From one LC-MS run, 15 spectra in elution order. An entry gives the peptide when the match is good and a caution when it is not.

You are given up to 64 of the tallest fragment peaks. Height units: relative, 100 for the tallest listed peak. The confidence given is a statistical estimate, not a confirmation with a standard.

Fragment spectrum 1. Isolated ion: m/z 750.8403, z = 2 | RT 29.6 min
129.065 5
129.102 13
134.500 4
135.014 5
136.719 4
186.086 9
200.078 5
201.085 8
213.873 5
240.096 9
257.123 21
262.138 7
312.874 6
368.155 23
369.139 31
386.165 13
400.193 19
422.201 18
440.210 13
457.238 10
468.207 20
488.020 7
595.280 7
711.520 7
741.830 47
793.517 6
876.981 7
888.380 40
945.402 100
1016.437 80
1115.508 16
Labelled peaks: 400.193 = y4, 888.380 = y8, 945.402 = y9, 1016.437 = y10, 1115.508 = y11, 186.086 = b2, 257.123 = b3, 386.165 = b4, 240.096 = b3-NH3, 368.155 = b4-H2O, 369.139 = b4-NH3, 468.207 = b5-NH3, 595.280 = b7-H2O, 741.830 = precursor-H2O²⁺, 129.065 = GA internal, 201.085 = AE internal
Best match: QGAEVAGPEFDAN[Ammonia-loss]GR
Match confidence: likely
Observed mass: 1499.666 Da

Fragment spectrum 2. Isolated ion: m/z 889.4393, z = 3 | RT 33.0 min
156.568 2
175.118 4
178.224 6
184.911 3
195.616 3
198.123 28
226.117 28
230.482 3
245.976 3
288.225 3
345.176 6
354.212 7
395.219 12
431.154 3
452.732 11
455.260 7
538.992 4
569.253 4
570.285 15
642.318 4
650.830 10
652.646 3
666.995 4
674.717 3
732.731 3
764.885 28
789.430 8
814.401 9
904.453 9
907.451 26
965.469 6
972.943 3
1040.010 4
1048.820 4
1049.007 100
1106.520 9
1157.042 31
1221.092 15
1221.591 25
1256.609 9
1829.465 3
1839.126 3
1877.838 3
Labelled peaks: 175.118 = y1, 789.430 = y7, 395.219 = y7²⁺, 904.453 = y8, 452.732 = y8²⁺, 650.830 = y12²⁺, 764.885 = y14²⁺, 907.451 = y17²⁺, 1049.007 = y20²⁺, 1106.520 = y21²⁺, 1157.042 = y22²⁺, 1221.092 = y23²⁺, 814.401 = y23³⁺, 1256.609 = y24²⁺, 226.117 = b2, 354.212 = b3, 455.260 = b4, 570.285 = b5, 642.318 = y12-NH3²⁺, 1040.010 = y20-H2O²⁺, 198.123 = a2, 345.176 = KTD internal, 569.253 = PADLGD internal, 1221.591 = y23²⁺ isotope
Best match: [Carbamidomethyl]-PAKTDPADLGDVEPLADDTASQARR
Match confidence: possible
Observed mass: 2665.296 Da

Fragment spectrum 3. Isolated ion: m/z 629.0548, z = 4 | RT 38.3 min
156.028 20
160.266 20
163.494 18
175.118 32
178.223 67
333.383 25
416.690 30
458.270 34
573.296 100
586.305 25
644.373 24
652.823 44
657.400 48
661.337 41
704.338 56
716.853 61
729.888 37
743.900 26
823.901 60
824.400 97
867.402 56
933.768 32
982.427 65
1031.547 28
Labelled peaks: 175.118 = y1, 458.270 = y4, 573.296 = y5, 704.338 = y6, 867.402 = y7, 982.427 = y8, 1031.547 = b9, 652.823 = b12²⁺, 716.853 = b13²⁺, 823.901 = b15²⁺, 586.305 = b11-H2O²⁺, 824.400 = b15²⁺ isotope
Best match: [Carbamidomethyl]-KKGGEVEFVSADQVDYMDVSPR
Match confidence: unlikely
Also possible: K[Carbamidomethyl]KGGEVEFVSADQVDYMDVSPR [unlikely]
Observed mass: 2512.190 Da

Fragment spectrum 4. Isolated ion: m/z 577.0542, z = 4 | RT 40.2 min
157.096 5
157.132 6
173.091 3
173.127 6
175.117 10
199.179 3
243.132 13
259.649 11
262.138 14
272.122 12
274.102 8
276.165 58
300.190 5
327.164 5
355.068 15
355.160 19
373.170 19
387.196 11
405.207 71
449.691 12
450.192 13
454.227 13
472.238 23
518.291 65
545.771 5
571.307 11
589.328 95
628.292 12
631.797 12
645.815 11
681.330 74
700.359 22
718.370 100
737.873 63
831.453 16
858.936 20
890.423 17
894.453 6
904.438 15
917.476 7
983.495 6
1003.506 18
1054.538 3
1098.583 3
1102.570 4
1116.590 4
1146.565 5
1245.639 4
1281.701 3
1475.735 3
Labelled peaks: 175.117 = y1, 276.165 = y2, 405.207 = y3, 518.291 = y4, 259.649 = y4²⁺, 589.328 = y5, 718.370 = y6, 831.453 = y7, 917.476 = y16²⁺, 157.096 = b2, 272.122 = b3, 373.170 = b4, 472.238 = b5, 571.307 = b6, 645.815 = b12²⁺, 681.330 = b13²⁺, 737.873 = b14²⁺, 858.936 = b16²⁺, 894.453 = b17²⁺, 387.196 = y3-H2O, 700.359 = y6-H2O, 355.160 = b4-H2O, 454.227 = b5-H2O, 243.132 = IE internal, 274.102 = GDT internal, 300.190 = TVV internal, 628.292 = PH[Carbamidomethyl]HGAA internal
Best match: VGDTVVYPH[Carbamidomethyl]HGAALIEAIETR
Match confidence: unlikely
Also possible: VGDTVVYPHH[Carbamidomethyl]GAALIEAIETR [unlikely]
Observed mass: 2304.188 Da

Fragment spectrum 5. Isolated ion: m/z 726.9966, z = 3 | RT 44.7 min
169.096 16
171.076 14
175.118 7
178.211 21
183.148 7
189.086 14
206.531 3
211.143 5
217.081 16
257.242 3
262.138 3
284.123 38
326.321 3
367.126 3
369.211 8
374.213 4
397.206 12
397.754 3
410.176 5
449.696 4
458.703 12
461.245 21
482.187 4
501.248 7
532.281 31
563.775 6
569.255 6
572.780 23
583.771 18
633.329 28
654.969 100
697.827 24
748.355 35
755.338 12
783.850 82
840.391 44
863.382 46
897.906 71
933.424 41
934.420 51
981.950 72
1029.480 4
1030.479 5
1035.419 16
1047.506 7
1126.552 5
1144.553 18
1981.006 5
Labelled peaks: 175.118 = y1, 374.213 = y3, 461.245 = y4, 532.281 = y5, 633.329 = y6, 748.355 = y7, 863.382 = y8, 934.420 = y9, 1047.506 = y10, 1144.553 = y11, 572.780 = y11²⁺, 697.827 = y13²⁺, 755.338 = y14²⁺, 783.850 = y15²⁺, 840.391 = y16²⁺, 897.906 = y17²⁺, 933.424 = y18²⁺, 981.950 = y19²⁺, 654.969 = y19³⁺, 217.081 = b2, 1035.419 = b10, 458.703 = y9-H2O²⁺, 1030.479 = y10-NH3, 1126.552 = y11-H2O, 563.775 = y11-H2O²⁺, 482.187 = b5-H2O, 189.086 = a2, 169.096 = PA internal, 183.148 = PL-CO internal, 211.143 = PL internal, 284.123 = DPA internal, 397.206 = PADL internal, 569.255 = PADLGD internal
Best match: TDPADLGDVEPLADDTASQAR with a sodium ion in place of a proton (+21.982 Da); the site is not settled
Match confidence: probable
Observed mass: 2177.968 Da

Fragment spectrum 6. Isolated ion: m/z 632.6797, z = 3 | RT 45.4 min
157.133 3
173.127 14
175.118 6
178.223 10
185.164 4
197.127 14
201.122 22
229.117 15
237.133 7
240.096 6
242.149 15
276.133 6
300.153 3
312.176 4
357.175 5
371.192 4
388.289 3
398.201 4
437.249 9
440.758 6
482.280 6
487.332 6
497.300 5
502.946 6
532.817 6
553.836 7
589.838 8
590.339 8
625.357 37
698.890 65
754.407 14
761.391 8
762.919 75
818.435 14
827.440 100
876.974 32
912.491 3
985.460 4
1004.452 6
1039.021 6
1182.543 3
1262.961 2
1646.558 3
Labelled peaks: 175.118 = y1, 312.176 = y2, 482.280 = y4, 440.758 = y7²⁺, 497.300 = y8²⁺, 532.817 = y9²⁺, 589.838 = y10²⁺, 625.357 = y11²⁺, 698.890 = y12²⁺, 762.919 = y13²⁺, 827.440 = y14²⁺, 876.974 = y15²⁺, 912.491 = y16²⁺, 242.149 = b3, 371.192 = b4, 754.407 = y13-NH3²⁺, 818.435 = y14-H2O²⁺, 201.122 = VE-CO internal, 229.117 = VE internal, 276.133 = QF internal, 300.153 = AVE internal, 357.175 = VEQ internal, 590.339 = y10²⁺ isotope
Best match: AAVEQFANALRLEVAHR picked at isotope +1
Match confidence: confident
Modifications: none; Observed mass: 1895.017 Da (M+1 peak); Residues whose order the peaks leave open: R11-E13, V14-A15

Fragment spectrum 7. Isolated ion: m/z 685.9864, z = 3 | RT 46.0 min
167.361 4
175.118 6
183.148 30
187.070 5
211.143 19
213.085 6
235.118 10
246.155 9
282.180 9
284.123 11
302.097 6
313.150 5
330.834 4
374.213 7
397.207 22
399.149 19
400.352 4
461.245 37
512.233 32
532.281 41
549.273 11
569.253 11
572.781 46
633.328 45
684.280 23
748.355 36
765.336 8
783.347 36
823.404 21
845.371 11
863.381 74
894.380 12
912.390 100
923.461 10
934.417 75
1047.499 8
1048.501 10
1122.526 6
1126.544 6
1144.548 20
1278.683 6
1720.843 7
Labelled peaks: 175.118 = y1, 246.155 = y2, 374.213 = y3, 461.245 = y4, 532.281 = y5, 633.328 = y6, 748.355 = y7, 863.381 = y8, 934.417 = y9, 1047.499 = y10, 1144.548 = y11, 572.781 = y11²⁺, 213.085 = b2, 284.123 = b3, 399.149 = b4, 512.233 = b5, 569.253 = b6, 684.280 = b7, 783.347 = b8, 912.390 = b9, 1122.526 = b11, 845.371 = y8-H2O, 1126.544 = y11-H2O, 765.336 = b8-H2O, 894.380 = b9-H2O, 183.148 = PL-CO internal, 187.070 = AD internal, 211.143 = PL internal, 282.180 = PLA internal, 302.097 = ADD internal, 397.207 = PADL internal, 1048.501 = y10 isotope
Best match: DPADLGDVEPLADDTASQAR
Match confidence: confident
Modifications: none; Observed mass: 2054.937 Da; Peptide ends: one end was not made by the enzyme; Residues whose order the peaks leave open: D1-P2

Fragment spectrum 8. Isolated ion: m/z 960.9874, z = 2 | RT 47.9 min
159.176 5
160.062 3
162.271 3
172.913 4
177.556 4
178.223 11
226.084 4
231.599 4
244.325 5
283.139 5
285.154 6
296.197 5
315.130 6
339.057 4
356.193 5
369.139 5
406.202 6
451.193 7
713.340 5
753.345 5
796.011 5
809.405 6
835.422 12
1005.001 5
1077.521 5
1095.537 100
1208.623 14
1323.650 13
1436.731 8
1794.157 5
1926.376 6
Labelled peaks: 406.202 = y4, 835.422 = y9, 1095.537 = y11, 1208.623 = y12, 1323.650 = y13, 1436.731 = y14, 285.154 = b3, 356.193 = b4, 713.340 = b7, 1077.521 = y11-H2O, 809.405 = b8-NH3, 315.130 = NAE internal
Best match: VANAELDLPYGSALTSSGR
Match confidence: probable
Modifications: none; Observed mass: 1919.960 Da; Peptide ends: one end was not made by the enzyme; Residues whose order the peaks leave open: V1-N3, P9-Y10, G11-T15, S16-R19

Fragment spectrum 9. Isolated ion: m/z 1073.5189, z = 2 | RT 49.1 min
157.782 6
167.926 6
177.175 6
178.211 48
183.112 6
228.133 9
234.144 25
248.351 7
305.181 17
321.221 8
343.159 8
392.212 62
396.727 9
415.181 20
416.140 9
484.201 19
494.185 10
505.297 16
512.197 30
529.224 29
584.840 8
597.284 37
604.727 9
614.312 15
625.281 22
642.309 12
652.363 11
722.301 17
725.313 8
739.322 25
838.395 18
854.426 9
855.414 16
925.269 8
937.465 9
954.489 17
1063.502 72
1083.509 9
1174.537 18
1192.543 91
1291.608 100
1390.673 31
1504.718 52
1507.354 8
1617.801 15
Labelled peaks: 234.144 = y2, 305.181 = y3, 392.212 = y4, 505.297 = y5, 652.363 = y6, 1063.502 = y10, 1192.543 = y11, 1291.608 = y12, 1390.673 = y13, 1504.718 = y14, 1617.801 = y15, 415.181 = b4, 529.224 = b5, 642.309 = b6, 855.414 = b8, 954.489 = b9, 1174.537 = y11-H2O, 512.197 = b5-NH3, 625.281 = b6-NH3, 739.322 = b7-NH3, 838.395 = b8-NH3, 937.465 = b9-NH3, 614.312 = a6, 228.133 = NI internal, 343.159 = DNI internal, 416.140 = GEDN internal
Best match: LGEDNINVVEGN[Ammonia-loss]EQFISASK
Match confidence: possible
Also possible: LGEDNINVVEGNEQ[Ammonia-loss]FISASK [unlikely]
Observed mass: 2145.023 Da

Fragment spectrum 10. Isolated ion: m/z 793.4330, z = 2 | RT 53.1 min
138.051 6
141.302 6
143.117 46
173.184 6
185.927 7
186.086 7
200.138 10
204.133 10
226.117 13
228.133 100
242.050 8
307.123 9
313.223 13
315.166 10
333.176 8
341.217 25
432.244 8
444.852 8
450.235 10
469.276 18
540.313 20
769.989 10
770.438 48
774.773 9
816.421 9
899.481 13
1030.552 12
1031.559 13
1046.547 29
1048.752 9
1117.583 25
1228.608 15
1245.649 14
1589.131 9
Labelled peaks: 204.133 = y2, 333.176 = y3, 432.244 = y4, 770.438 = y7, 899.481 = y8, 1046.547 = y9, 1117.583 = y10, 1245.649 = y11, 228.133 = b2, 341.217 = b3, 469.276 = b4, 540.313 = b5, 816.421 = b7, 315.166 = y3-H2O, 1228.608 = y11-NH3, 143.117 = a1, 200.138 = a2, 313.223 = a3, 226.117 = PQ internal
Best match: [Carbamidomethyl]-LGIQAFEPQLVEGK
Match confidence: likely
Observed mass: 1584.851 Da

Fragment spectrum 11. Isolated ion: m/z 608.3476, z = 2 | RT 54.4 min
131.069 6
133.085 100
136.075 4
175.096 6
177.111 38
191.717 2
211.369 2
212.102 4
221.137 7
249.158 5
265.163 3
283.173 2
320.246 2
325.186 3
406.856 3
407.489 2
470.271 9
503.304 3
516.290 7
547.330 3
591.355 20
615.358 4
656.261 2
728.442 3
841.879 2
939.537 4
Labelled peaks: 516.290 = y4, 615.358 = y5, 728.442 = y6, 939.537 = y8, 470.271 = y8²⁺, 249.158 = a2, 136.075 = imm. Y
Best match: YIPNLVPRPF
Match confidence: probable
Modifications: none; Observed mass: 1214.681 Da; Peptide ends: one end was not made by the enzyme; Residues whose order the peaks leave open: Y1-I2, P3-N4, P7-F10

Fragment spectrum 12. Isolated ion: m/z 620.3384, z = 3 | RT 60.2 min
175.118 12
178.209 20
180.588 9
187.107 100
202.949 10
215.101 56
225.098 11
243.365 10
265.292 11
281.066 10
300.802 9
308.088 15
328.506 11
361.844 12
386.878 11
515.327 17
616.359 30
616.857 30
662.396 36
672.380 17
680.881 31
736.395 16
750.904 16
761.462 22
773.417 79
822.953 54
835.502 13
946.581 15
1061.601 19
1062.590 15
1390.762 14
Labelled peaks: 175.118 = y1, 515.327 = y4, 662.396 = y5, 761.462 = y6, 946.581 = y7, 1061.601 = y8, 616.359 = y10²⁺, 680.881 = y11²⁺, 773.417 = y13²⁺, 822.953 = y14²⁺, 215.101 = b2, 736.395 = y12-NH3²⁺, 187.107 = a2, 616.857 = y10²⁺ isotope
Best match: DVVGQEGLDK[Carbamidomethyl]VFQVLR
Match confidence: likely
Observed mass: 1857.993 Da

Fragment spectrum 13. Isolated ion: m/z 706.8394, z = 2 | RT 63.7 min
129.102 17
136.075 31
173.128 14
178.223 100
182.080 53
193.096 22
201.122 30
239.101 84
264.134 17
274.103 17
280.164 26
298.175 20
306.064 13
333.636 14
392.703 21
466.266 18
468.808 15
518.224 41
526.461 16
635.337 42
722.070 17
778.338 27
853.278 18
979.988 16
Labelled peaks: 182.080 = y1, 239.101 = y2, 635.337 = y6, 274.103 = b3, 518.224 = b5, 778.338 = b7, 173.128 = VT-CO internal, 201.122 = VT internal, 280.164 = PVT-H2O internal, 298.175 = PVT internal, 136.075 = imm. Y
Best match: SGEPFPYPVTVGY
Match confidence: probable
Modifications: none; Observed mass: 1411.664 Da; Peptide ends: one end was not made by the enzyme; Residues whose order the peaks leave open: S1-E3, P4-F5, P6-Y7, P8-V11

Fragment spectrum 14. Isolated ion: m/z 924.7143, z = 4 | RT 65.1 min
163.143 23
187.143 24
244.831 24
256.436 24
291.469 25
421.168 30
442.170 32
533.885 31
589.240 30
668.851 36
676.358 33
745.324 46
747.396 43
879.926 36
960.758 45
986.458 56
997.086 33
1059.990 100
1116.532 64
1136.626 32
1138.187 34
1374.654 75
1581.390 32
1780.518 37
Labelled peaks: 676.358 = y6, 747.396 = y7, 1374.654 = y13, 986.458 = y18²⁺, 1059.990 = y19²⁺, 1116.532 = y20²⁺, 1136.626 = b10, 668.851 = b12²⁺, 187.143 = a2
Best match: LTELRPPTDLEAQLFEN[Ammonia-loss]GWKPGDAWTAETTLGR
Match confidence: unlikely
Observed mass: 3694.828 Da

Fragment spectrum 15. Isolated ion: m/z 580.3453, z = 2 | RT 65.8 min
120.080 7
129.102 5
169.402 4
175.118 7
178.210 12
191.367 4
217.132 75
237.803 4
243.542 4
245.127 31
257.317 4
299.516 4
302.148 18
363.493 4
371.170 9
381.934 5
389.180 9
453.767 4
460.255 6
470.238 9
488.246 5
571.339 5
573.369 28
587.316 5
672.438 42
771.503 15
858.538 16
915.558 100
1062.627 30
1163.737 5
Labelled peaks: 175.118 = y1, 573.369 = y5, 672.438 = y6, 771.503 = y7, 858.538 = y8, 915.558 = y9, 1062.627 = y10, 245.127 = b2, 302.148 = b3, 389.180 = b4, 488.246 = b5, 587.316 = b6, 371.170 = b4-H2O, 470.238 = b5-H2O, 217.132 = a2, 460.255 = a5, 571.339 = precursor-H2O²⁺, 120.080 = imm. F
Best match: PFGSVVSLVVR
Match confidence: confident
Modifications: none; Observed mass: 1158.676 Da; Peptide ends: one end was not made by the enzyme; Residues whose order the peaks leave open: S7-V10

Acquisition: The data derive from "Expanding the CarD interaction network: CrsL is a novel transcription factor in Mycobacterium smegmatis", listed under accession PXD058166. Sample organism: Mycolicibacterium smegmatis. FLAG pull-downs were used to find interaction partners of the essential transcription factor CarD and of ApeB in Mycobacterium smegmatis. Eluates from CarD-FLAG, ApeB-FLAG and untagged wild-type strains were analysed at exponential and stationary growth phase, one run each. Anti-FLAG M2 resin immunoprecipitation from lysates, elution with 3x FLAG peptide, tryptic digestion; nanoLC on Acclaim PepMap100 50 cm column coupled to Orbitrap Fusion Lumos, label-free. Enzyme used for proteolysis: trypsin. Fragment spectra were generated by HCD and measured on Orbitrap Fusion Lumos.